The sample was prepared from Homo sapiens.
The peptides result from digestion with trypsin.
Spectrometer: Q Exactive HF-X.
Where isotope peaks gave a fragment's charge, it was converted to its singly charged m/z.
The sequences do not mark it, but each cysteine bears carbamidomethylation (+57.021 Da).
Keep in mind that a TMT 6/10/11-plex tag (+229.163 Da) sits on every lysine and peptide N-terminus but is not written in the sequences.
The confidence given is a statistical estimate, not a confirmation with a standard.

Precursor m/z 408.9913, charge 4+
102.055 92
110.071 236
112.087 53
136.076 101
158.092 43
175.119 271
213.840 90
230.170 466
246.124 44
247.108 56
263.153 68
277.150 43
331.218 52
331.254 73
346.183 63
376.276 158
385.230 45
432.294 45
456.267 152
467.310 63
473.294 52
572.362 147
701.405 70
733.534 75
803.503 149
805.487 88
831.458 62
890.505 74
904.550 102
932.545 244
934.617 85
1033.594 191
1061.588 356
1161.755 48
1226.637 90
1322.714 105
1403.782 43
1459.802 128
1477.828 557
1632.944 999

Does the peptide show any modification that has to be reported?
No modifications to list.

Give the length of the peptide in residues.
Residue count: 10.

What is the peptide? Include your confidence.
KSEEEVAARR
Reliability: confident, 99%

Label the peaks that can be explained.
mz,ion
102.055,immonium E
112.087,immonium R-NH3
158.092,y1-NH3
175.119,y1
230.170,cleaved tag
331.218,y2
385.230,y3-NH3
456.267,y4-NH3
473.294,y4
572.362,y5
701.405,y6
803.503,b3
904.550,a4
932.545,b4
1033.594,a5
1061.588,b5
1632.944,p

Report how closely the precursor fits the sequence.
Computed m/z 408.9913, giving 0.0 ppm error.

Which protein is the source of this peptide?
Lactotransferrin (LTF, P02788), residues 352 to 361.

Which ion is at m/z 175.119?
Peak m/z 175.119 -> y1: the last residue (R), charge 1+.